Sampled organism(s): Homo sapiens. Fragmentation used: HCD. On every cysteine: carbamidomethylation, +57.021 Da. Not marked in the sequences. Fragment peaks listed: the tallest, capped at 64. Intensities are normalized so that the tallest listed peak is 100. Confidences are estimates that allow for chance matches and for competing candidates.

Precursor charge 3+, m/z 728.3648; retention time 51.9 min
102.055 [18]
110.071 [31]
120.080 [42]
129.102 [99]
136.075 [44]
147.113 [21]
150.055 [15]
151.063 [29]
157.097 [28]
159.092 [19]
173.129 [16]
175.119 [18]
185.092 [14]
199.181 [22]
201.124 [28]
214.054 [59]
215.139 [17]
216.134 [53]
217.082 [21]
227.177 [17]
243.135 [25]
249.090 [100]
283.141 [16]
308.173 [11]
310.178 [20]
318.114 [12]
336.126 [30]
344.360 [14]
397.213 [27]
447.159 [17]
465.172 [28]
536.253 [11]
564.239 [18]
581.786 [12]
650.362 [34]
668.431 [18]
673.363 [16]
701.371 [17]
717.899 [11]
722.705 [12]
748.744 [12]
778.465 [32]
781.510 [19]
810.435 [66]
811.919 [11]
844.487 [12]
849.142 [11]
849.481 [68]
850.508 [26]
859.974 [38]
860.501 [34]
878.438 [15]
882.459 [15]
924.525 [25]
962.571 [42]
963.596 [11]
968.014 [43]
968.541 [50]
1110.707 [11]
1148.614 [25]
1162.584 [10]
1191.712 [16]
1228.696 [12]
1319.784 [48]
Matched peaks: 310.178 [y2 +KY], 397.213 [y3 +S], 650.362 [y6 +GPV], 778.465 [y7 +K], 849.481 [y8 +A], 962.571 [y9 +I], 810.435 [y16^2+], 859.974 [y17^2+ +V], 968.014 [y19^2+ +SE], 249.090 [b2 +TM(+15.99)], 336.126 [b3 +S], 465.172 [b4 +E], 564.239 [b5 +V], 185.092 [b2-CH4SO], 318.114 [b3-H2O], 447.159 [b4-H2O], 722.705 [precursor-NH3^3+], 102.055 [immonium E], 136.075 [immonium Y]
Ranking:
- TM(+15.99)SEVGGSVEDLIAKGPVSKY	highly likely, 90%
Modified residues: oxidation on M2
Molecular formula: C94H155N23O34S
Precursor error: -4.7 ppm
Explained intensity: 39%
Bonds covered: 10 of 20
Species: Homo sapiens
Order not shown by the fragments: T1-M2, G6-L12, G16-V18, K20-Y21